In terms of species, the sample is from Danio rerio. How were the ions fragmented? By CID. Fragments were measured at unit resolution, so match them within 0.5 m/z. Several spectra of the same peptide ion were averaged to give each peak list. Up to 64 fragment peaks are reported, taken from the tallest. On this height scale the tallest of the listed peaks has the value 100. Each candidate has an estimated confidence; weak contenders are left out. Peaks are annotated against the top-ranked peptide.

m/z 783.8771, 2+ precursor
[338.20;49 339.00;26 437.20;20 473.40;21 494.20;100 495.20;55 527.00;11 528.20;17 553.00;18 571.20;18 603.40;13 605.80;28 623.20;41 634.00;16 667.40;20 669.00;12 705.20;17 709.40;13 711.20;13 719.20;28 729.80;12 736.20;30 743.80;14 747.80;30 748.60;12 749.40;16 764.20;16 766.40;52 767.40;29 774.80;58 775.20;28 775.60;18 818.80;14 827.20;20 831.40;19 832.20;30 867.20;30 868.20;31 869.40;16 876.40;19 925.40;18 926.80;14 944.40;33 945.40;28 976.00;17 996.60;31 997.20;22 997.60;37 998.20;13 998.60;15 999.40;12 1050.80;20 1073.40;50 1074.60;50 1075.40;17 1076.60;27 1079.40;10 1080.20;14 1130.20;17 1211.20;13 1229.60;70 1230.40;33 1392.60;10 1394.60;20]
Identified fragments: 338.20 (y2 +YR), 437.20 (y3 +V), 494.20 (y4 +G), 623.20 (y5 +E), 736.20 (y6 +L), 867.20 (y7 +M), 996.60 (y8 +E), 1394.60 (y12), 571.20 (b6), 831.40 (b8 +EM), 944.40 (b9 +L), 1073.40 (b10 +E), 1229.60 (b12 +GV), 1392.60 (b13 +Y), 774.80 (precursor-H2O(2+)), 1230.40 (b12 13C)
First choice: GDVEAVEMLEGVYR (prob. 99%)
Modified residues: none; Formula: C67H107N17O24S; Intensity explained: 38%; Bonds covered: 9 of 13; Residues whose order the peaks leave open: G1-D2, V3-V6